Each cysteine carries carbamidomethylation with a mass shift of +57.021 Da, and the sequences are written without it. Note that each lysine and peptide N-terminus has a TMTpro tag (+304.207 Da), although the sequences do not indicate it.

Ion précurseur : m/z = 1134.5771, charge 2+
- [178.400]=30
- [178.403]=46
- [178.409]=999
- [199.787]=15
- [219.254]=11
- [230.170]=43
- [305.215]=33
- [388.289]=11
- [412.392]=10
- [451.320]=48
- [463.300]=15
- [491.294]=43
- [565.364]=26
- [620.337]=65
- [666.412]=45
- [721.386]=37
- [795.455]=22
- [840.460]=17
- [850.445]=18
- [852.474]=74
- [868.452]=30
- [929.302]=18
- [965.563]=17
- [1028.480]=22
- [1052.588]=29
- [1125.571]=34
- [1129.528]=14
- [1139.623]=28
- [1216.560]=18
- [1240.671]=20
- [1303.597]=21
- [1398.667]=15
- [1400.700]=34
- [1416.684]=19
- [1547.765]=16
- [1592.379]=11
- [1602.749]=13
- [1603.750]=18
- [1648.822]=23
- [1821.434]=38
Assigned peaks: 451.320 [y1 +K] | 565.364 [y2 +N] | 666.412 [y3 +T] | 795.455 [y4 +E] | 852.474 [y5 +G] | 965.563 [y6 +L] | 1052.588 [y7 +S] | 1139.623 [y8 +S] | 1240.671 [y9 +T] | 1400.700 [y10 +C] | 1547.765 [y11 +F] | 1648.822 [y12 +T] | 491.294 [b1 +W] | 620.337 [b2 +E] | 721.386 [b3 +T] | 868.452 [b4 +F] | 1028.480 [b5 +C] | 1129.528 [b6 +T] | 1216.560 [b7 +S] | 1303.597 [b8 +S] | 1416.684 [b9 +L] | 1602.749 [b11 +GE] | 850.445 [b4-H2O] | 1398.667 [b9-H2O] | 463.300 [a1] | 840.460 [a4] | 1125.571 [precursor-H2O^2] | 305.215 [cleaved tag] | 1603.750 [b11 13C]
Suggested sequence: WETFCTSSLGETNK, 99%
Elemental formula: C87[13C]14H156N20[15N]4O32S | Share of listed intensity explained: 40% | Bonds covered: 13 of 13 | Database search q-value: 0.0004 | Source protein: Serine/threonine-protein phosphatase 6 regulatory subunit 3 (PPP6R3, Q5H9R7) | Residues: 496-509 | Measured neutral mass: 2267.140 Da

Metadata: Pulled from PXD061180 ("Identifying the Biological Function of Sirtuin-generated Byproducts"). The specimen is from Homo sapiens. Sample conditions: strain: HCT116; material: cell lysate; extract: soluble fraction after 48-58 °C heat gradient; multiplexed treatments: water control, O-acetyl-ADP-ribose, ADP-ribose, nicotinamide, NAD, AMP (1 mM each). Digest: trypsin. The instrument in this experiment was Orbitrap Fusion Lumos; ions were fragmented by HCD.